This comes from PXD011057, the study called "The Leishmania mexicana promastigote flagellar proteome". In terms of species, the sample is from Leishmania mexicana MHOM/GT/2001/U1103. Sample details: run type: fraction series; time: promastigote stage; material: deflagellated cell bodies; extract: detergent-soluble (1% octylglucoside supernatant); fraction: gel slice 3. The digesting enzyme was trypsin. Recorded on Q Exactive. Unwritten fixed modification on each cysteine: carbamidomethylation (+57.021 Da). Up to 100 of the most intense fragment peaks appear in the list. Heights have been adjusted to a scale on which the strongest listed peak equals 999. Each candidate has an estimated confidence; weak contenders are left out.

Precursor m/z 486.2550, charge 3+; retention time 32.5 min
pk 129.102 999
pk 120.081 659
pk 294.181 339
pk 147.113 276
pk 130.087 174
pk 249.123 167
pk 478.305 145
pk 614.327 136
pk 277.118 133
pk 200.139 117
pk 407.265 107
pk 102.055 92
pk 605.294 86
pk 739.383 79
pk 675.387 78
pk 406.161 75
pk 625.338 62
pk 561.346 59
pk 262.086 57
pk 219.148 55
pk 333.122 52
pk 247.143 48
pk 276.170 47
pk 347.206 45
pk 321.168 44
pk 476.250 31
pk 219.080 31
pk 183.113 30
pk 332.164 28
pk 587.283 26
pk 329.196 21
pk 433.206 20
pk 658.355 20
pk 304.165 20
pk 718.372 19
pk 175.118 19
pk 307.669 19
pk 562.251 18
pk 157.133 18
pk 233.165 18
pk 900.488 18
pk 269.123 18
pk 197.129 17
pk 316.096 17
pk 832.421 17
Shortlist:
1. AKFEELNM(ox)ALFK (confidence 99%)
Modified residues: oxidation on M8 | Monoisotopic mass: 1455.7432 Da | Share of listed intensity explained: 88% | Backbone bonds with an ion: 10 of 11 | Source protein: Glucose-regulated protein 78 (LMXM_28_1200, E9AZT9) | Protein positions: 330-341 | Taxon: Leishmania mexicana | Residues the ladder does not order: A1-K2
Annotated peaks: {"147.113": "y1", "294.181": "y2", "407.265": "y3", "478.305": "y4", "625.338": "y5", "739.383": "y6", "200.139": "b2", "347.206": "b3", "476.250": "b4", "605.294": "b5", "718.372": "b6", "832.421": "b7", "129.102": "y1-H2O", "130.087": "y1-NH3", "276.170": "y2-H2O", "675.387": "y6-CH4SO", "183.113": "b2-NH3", "329.196": "b3-H2O", "587.283": "b5-H2O", "219.080": "int(M(ox)A)", "249.123": "int(FE-CO)", "262.086": "int(NM(ox))", "277.118": "int(FE)", "332.164": "int(M(ox)AL)", "333.122": "int(NM(ox)A)", "406.161": "int(FEE)", "102.055": "Imm-E", "120.081": "Imm-F"}